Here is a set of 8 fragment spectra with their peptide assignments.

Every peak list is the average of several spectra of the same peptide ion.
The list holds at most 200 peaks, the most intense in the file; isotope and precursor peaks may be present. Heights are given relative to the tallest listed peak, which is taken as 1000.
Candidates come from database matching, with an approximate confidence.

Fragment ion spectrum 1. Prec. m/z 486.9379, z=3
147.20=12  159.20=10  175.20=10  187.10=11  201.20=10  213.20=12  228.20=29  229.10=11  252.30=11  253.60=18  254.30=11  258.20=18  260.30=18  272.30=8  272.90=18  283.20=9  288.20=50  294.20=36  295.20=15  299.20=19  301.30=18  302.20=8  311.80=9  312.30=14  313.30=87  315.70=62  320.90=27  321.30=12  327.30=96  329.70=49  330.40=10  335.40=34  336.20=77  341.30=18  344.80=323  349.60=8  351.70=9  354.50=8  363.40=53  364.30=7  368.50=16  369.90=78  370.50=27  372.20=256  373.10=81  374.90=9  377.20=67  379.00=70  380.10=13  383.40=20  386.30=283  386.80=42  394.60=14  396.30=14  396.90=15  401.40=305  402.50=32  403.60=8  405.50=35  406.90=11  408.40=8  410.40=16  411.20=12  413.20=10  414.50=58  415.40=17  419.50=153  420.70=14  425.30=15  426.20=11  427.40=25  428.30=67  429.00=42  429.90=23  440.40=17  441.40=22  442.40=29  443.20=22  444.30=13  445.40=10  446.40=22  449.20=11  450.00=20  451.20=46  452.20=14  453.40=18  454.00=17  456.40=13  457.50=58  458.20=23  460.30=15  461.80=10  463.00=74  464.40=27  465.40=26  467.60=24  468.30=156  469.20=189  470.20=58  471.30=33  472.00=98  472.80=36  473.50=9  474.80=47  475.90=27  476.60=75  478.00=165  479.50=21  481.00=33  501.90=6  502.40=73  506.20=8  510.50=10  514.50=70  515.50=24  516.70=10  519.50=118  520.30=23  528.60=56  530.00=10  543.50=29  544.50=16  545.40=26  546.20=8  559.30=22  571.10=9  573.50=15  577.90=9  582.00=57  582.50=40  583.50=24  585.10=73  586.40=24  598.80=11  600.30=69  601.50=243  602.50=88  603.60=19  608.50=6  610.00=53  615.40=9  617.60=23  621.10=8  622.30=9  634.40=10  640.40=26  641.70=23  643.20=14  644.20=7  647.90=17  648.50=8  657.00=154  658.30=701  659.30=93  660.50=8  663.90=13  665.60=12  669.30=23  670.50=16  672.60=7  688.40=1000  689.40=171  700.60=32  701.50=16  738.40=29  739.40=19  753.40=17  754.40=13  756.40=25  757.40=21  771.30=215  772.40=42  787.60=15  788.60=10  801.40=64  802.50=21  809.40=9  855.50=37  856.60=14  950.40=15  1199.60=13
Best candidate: IVFAADALLWPDK [95%]
Peaks accounted for: {"658.30": "y5+", "771.30": "y6+", "386.30": "y6++", "502.40": "b5+", "688.40": "b7+", "344.80": "b7++", "801.40": "b8+", "401.40": "b8++", "657.00": "b12++", "659.30": "y5+ isotope", "689.40": "b7+ isotope", "772.40": "y6+ isotope", "802.50": "b8+ isotope"}

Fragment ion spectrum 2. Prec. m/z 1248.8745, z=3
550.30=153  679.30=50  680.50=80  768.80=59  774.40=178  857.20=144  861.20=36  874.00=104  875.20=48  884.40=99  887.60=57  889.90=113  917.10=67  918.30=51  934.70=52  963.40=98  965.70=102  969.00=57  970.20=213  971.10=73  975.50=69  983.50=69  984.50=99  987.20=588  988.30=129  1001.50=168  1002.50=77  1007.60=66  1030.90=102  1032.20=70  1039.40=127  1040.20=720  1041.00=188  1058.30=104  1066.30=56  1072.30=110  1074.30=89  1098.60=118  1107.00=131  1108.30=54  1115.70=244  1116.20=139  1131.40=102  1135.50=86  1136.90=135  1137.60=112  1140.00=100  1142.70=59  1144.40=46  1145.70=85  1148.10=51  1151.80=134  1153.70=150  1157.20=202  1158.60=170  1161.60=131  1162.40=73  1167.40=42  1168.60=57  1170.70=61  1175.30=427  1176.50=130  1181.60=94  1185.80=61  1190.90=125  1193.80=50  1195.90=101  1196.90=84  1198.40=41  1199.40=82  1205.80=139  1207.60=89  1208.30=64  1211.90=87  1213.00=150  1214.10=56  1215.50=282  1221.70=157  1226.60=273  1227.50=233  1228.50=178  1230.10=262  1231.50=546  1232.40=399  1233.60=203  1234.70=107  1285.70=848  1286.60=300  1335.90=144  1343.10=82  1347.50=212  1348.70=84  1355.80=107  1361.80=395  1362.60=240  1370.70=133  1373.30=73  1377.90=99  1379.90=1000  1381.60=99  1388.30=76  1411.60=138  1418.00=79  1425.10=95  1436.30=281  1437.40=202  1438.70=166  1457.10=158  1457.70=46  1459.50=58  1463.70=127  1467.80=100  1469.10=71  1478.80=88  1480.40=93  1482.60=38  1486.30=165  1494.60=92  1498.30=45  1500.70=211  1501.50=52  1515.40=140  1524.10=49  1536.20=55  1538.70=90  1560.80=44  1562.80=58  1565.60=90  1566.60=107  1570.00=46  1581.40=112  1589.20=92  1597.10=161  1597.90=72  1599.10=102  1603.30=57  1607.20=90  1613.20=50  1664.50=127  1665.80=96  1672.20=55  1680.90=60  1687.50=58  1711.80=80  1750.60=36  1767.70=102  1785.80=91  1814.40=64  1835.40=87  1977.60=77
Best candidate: NQEDEEEISTSPGVSEFVSDAFDAC(+57.02)NLNQEDLR [90%]
Peaks accounted for: {"1001.50": "y8+", "1232.40": "y10+", "1347.50": "y11+", "1494.60": "y12+", "1565.60": "y13+", "1767.70": "y15+", "884.40": "y15++", "1072.30": "y18++", "1285.70": "y23++", "1335.90": "y24++", "1379.90": "y25++", "1436.30": "y26++", "1500.70": "y27++", "987.20": "b8+", "1074.30": "b9+", "1175.30": "b10+", "1977.60": "b18+", "1199.40": "b22++", "1607.20": "b29++", "1785.80": "b32++", "1144.40": "y9-NH3+", "1750.60": "y15-NH3+", "970.20": "b8-NH3+", "857.20": "b16-H2O++ or b7-NH3+", "971.10": "b8-NH3+ isotope", "988.30": "b8+ isotope", "1002.50": "y8+ isotope", "1176.50": "b10+ isotope", "1233.60": "y10+ isotope", "1348.70": "y11+ isotope", "1566.60": "y13+ isotope"}

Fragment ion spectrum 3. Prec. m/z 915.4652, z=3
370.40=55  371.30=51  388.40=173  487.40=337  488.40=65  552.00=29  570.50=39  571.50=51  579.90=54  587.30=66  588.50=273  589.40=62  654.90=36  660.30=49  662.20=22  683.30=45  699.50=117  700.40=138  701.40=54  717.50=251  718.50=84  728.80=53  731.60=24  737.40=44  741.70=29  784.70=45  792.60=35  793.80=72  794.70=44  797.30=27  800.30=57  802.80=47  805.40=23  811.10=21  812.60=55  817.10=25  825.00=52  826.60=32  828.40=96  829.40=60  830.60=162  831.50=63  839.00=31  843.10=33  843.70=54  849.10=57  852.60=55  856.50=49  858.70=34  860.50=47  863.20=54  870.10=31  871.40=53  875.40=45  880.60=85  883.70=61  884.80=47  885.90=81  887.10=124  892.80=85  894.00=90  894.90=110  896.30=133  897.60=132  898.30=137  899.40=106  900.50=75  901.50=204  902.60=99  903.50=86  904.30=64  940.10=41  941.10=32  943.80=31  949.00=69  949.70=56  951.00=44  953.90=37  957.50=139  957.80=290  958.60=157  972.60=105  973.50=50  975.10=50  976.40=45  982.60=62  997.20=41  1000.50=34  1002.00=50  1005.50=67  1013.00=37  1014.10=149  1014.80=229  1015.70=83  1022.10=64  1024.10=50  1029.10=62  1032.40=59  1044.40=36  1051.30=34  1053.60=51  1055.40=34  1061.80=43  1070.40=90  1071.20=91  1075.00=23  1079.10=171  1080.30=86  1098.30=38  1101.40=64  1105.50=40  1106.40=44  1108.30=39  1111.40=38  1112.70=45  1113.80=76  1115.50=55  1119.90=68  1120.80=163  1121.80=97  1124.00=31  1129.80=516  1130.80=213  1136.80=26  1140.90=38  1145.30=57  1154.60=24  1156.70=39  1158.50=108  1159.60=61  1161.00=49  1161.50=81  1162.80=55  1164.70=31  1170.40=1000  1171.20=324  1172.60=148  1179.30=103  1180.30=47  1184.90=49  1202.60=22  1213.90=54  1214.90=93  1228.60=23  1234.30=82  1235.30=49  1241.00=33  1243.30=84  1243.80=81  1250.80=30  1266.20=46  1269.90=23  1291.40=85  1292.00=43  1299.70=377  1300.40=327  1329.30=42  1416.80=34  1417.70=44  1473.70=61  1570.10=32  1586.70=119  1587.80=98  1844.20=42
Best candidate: MNLDLLQENTDEGIWAALETVQLK [99%]
Peaks accounted for: {"388.40": "y3+", "487.40": "y4+", "588.50": "y5+", "717.50": "y6+", "830.60": "y7+", "901.50": "y8+", "972.60": "y9+", "894.90": "y16++", "587.30": "b5+", "700.40": "b6+", "957.50": "b8+", "1172.60": "b10+", "1416.80": "b12+", "1473.70": "b13+", "1586.70": "b14+", "887.10": "b15++", "1014.80": "b18++", "1079.10": "b19++", "1129.80": "b20++", "1179.30": "b21++", "1243.30": "b22++", "1299.70": "b23++", "699.50": "y6-H2O+", "812.60": "y7-H2O+", "1053.60": "b9-H2O+", "1154.60": "b10-H2O+", "1120.80": "b20-H2O++", "1170.40": "b21-H2O++", "1234.30": "b22-H2O++", "828.40": "b7+ or y15-H2O++", "488.40": "y4+ isotope", "589.40": "y5+ isotope", "701.40": "b6+ isotope", "718.50": "y6+ isotope", "831.50": "y7+ isotope", "902.60": "y8+ isotope", "973.50": "y9+ isotope", "1587.80": "b14+ isotope"}

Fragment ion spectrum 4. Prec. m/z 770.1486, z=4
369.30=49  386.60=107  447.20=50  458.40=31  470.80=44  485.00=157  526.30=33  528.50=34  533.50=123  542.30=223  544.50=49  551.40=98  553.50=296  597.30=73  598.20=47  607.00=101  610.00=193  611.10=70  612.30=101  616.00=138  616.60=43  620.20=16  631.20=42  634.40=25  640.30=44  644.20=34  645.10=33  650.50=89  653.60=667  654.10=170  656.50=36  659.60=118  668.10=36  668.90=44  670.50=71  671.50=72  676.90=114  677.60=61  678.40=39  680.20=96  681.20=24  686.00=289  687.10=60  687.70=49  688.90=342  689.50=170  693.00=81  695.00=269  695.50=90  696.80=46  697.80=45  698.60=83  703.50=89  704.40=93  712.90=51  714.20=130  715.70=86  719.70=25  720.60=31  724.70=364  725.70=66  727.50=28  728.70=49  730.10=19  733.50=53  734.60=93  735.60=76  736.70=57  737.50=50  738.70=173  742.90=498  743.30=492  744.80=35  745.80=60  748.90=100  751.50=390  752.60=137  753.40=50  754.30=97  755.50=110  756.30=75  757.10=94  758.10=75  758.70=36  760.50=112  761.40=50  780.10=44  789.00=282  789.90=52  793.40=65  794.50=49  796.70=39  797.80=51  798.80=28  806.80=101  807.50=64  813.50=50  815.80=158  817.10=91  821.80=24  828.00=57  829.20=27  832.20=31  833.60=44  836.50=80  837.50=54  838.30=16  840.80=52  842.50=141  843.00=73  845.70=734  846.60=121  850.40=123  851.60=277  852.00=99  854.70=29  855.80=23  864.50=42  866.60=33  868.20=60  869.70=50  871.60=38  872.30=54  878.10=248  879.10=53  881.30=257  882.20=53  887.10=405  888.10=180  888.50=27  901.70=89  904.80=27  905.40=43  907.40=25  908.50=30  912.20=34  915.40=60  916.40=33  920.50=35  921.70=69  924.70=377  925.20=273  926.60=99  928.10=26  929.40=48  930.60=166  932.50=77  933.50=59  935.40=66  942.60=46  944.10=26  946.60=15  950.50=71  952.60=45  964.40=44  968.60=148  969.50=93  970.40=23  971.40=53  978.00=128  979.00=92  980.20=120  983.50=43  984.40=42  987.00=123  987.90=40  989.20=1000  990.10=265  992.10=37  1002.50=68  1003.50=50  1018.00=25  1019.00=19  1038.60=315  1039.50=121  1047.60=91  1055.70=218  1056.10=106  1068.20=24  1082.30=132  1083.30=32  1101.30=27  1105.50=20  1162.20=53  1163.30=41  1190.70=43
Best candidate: HFLQATGC(+57.02)SVESALEAASLHPAQLLGLEK [99%]
Peaks accounted for: {"871.60": "y8+", "968.60": "y9+", "553.50": "y10++", "653.60": "y12++", "688.90": "y13++", "724.70": "y14++", "789.00": "y15++", "845.70": "y16++", "881.30": "y17++", "924.70": "y18++", "989.20": "y19++", "1038.60": "y20++", "1082.30": "y21++", "526.30": "b4+", "597.30": "b5+", "755.50": "b7+", "915.40": "b8+", "1002.50": "b9+", "551.40": "b10++", "616.00": "b11++", "695.00": "b13++", "751.50": "b14++", "815.80": "b15++", "887.10": "b17++", "930.60": "b18++", "987.00": "b19++", "1055.70": "b20++", "851.60": "b16++ or y25+++", "916.40": "b8+ isotope", "969.50": "y9+ isotope", "1003.50": "b9+ isotope"}

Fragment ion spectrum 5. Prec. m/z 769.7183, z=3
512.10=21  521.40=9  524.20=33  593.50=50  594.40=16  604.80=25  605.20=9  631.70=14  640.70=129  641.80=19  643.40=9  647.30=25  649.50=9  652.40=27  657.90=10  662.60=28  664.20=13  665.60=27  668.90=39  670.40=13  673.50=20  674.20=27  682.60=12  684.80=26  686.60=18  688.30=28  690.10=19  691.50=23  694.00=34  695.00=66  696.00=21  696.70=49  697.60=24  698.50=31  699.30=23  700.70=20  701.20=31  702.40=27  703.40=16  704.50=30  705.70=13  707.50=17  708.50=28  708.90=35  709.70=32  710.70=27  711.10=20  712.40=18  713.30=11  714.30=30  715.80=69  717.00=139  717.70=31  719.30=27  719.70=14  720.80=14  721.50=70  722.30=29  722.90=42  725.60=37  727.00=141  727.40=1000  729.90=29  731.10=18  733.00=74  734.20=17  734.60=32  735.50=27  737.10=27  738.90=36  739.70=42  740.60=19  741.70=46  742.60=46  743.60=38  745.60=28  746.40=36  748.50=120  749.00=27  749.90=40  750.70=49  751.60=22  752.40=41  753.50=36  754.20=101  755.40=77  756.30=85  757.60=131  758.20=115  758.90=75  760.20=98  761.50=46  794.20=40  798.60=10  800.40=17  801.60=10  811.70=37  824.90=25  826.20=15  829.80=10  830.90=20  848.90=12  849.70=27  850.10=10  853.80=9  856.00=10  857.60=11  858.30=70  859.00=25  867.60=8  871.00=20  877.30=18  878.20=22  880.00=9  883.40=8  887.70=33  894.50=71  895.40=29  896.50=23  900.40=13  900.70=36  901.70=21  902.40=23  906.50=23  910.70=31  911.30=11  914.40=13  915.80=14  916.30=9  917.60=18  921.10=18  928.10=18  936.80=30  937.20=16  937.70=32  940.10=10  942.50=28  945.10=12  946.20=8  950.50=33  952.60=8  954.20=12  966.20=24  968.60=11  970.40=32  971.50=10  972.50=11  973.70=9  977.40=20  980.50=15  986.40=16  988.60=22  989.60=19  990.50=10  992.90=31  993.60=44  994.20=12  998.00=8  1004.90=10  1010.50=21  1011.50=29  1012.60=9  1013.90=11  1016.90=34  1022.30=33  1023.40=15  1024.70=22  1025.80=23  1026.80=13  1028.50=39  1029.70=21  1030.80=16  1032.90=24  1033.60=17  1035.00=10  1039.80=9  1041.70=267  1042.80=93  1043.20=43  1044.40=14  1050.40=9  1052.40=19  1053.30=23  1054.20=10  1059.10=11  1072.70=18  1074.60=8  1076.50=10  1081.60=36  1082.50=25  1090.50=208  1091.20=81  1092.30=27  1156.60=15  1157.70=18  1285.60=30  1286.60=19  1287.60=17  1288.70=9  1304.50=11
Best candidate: KPPINVYSEAGEKWDNFQGK [99%]
Peaks accounted for: {"894.50": "y7+", "640.70": "y11++", "748.50": "y13++", "1041.70": "y18++", "1090.50": "y19++", "727.40": "y19+++", "1028.50": "b9+", "1285.60": "b12+", "895.40": "y7+ isotope", "1029.70": "b9+ isotope", "1286.60": "b12+ isotope"}

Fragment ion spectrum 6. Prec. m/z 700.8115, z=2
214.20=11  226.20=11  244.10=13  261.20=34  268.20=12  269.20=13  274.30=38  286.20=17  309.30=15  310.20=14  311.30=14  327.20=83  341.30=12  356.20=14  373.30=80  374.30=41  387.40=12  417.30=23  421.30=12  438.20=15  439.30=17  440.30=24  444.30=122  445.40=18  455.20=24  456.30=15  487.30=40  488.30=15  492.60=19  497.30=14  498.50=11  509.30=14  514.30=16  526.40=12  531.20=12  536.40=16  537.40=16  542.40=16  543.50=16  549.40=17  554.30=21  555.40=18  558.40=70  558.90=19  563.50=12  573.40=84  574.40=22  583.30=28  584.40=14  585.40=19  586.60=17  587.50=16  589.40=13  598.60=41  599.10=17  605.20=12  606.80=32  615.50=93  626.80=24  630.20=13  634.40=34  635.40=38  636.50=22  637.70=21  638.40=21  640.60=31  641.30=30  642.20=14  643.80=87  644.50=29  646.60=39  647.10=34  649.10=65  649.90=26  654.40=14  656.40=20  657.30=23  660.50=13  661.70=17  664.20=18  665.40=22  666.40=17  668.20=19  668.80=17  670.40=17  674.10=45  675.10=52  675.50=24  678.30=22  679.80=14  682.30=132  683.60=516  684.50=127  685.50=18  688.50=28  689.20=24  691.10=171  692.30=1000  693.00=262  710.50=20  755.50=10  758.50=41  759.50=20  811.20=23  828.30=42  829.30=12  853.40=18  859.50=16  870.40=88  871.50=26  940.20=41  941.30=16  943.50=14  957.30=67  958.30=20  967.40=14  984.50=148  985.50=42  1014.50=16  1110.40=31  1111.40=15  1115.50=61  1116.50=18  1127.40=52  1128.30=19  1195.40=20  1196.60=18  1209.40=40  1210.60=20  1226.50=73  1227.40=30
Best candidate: NGNMNC(+57.02)HEGIVR [99%]
Peaks accounted for: {"274.30": "y2+", "444.30": "y4+", "573.40": "y5+", "710.50": "y6+", "870.40": "y7+", "984.50": "y8+", "1115.50": "y9+", "558.40": "y9++", "615.50": "y10++", "643.80": "y11++", "691.10": "b6+", "828.30": "b7+", "957.30": "b8+", "1127.40": "b10+", "1226.50": "b11+", "674.10": "b6-NH3+", "811.20": "b7-NH3+", "940.20": "b8-NH3+", "1110.40": "b10-NH3+", "1209.40": "b11-NH3+", "445.40": "y4+ isotope", "574.40": "y5+ isotope", "829.30": "b7+ isotope", "871.50": "y7+ isotope", "941.30": "b8-NH3+ isotope", "958.30": "b8+ isotope", "985.50": "y8+ isotope", "1111.40": "b10-NH3+ isotope", "1116.50": "y9+ isotope", "1128.30": "b10+ isotope", "1210.60": "b11-NH3+ isotope", "1227.40": "b11+ isotope"}

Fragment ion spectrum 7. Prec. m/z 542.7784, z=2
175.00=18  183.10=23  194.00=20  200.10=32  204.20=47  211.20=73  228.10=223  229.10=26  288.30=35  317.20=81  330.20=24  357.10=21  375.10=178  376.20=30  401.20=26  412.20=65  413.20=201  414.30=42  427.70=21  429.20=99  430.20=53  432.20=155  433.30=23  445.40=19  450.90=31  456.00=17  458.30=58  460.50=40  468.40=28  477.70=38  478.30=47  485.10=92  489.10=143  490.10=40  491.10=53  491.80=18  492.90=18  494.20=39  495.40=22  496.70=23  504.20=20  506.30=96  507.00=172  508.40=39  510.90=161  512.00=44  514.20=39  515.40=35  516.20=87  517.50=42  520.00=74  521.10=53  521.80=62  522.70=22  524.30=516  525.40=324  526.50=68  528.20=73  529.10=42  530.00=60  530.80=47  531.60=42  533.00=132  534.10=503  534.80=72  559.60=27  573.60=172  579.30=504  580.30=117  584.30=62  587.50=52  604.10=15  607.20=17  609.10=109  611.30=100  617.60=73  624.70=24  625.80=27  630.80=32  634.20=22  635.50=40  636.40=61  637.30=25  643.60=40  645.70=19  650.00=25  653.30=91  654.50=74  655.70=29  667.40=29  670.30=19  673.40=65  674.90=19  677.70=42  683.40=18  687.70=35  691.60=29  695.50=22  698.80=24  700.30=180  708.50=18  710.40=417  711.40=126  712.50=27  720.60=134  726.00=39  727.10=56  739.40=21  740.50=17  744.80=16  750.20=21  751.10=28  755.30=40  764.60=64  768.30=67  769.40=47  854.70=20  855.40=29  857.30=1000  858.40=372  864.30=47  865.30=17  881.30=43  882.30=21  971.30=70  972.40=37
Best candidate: LNFMFDLGK [99%]
Peaks accounted for: {"204.20": "y2+", "317.20": "y3+", "432.20": "y4+", "579.30": "y5+", "710.40": "y6+", "857.30": "y7+", "429.20": "y7++", "228.10": "b2+", "375.10": "b3+", "506.30": "b4+", "653.30": "b5+", "768.30": "b6+", "881.30": "b7+", "357.10": "b3-H2O+", "489.10": "b4-NH3+", "200.10": "a2+", "534.10": "precursor-H2O++", "376.20": "b3+ isotope", "433.30": "y4+ isotope", "490.10": "b4-NH3+ isotope", "580.30": "y5+ isotope", "711.40": "y6+ isotope", "858.40": "y7+ isotope", "882.30": "b7+ isotope"}

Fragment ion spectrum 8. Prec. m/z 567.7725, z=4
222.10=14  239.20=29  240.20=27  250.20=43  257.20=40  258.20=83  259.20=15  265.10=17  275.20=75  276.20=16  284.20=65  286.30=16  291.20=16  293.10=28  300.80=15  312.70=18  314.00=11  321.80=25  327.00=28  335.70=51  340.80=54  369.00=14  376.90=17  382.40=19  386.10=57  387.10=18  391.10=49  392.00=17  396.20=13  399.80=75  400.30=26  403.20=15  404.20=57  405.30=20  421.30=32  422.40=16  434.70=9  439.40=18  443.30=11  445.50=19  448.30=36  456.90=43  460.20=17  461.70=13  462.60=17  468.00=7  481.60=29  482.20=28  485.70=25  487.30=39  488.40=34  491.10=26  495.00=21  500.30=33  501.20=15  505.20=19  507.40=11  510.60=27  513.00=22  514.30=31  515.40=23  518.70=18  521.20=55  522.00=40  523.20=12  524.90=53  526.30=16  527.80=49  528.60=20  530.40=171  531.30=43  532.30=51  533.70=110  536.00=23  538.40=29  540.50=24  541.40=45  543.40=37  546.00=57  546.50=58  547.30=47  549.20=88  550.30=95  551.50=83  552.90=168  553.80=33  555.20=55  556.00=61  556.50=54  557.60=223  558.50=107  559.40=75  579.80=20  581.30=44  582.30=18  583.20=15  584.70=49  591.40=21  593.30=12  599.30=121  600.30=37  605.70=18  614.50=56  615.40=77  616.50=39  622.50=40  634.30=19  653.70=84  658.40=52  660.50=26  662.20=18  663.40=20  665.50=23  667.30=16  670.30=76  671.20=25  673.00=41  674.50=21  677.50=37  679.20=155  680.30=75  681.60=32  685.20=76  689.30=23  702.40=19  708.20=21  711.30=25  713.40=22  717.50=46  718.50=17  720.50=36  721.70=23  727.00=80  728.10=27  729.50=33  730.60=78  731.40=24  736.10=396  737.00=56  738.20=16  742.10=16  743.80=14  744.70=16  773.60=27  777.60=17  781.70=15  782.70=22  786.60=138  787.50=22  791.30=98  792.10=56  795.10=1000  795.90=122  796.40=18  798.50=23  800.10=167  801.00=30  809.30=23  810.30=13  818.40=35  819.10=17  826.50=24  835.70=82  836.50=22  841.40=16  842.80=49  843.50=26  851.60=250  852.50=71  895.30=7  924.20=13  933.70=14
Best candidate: NHFTVAQNERFDEIYEQK [99%]
Peaks accounted for: {"275.20": "y2+", "679.20": "y10++", "736.10": "y11++", "800.10": "y12++", "533.70": "y12+++", "835.70": "y13++", "557.60": "y13+++", "500.30": "b4+", "795.10": "b13++", "530.40": "b13+++", "851.60": "b14++", "258.20": "y2-NH3+", "549.20": "y4-H2O+", "550.30": "y4-NH3+", "727.00": "y11-H2O++", "599.30": "b5+ or b10++", "501.20": "b4+ isotope"}

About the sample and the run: Sampled organism(s): Rattus norvegicus. Fragmentation mode: CID. Fragments were measured at unit resolution, so match them within 0.5 m/z.